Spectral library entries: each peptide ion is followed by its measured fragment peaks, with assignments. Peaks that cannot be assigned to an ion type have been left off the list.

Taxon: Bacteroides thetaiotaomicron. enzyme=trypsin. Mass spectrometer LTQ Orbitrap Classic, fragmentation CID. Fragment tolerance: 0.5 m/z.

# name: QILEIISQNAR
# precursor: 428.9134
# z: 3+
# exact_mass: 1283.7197
mz  relative abundance (%)  ion
288.51  72.9  y5^2
299.22  47.4  b5^2
360.42  48.9  y3
488.46  93.6  y4
522.42  82.7  y9^2
575.40  100.0  y5
Confidence: confident, 99%

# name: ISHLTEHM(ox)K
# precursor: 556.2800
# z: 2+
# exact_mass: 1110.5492
mz  relative abundance (%)  ion
294.28  8.6  y2
310.20  8.5  a3
338.22  11.7  b3
423.36  9.7  a4
431.32  10.0  y3
456.44  82.7  y7^2
491.08  7.7  y8-H2O^2
499.99  29.2  y8^2
534.47  6.8  b5-H2O
547.53  100.0  parent-H2O^2
661.37  26.6  y5
774.48  16.5  y6
818.50  9.9  b7
Confidence: confident, 98%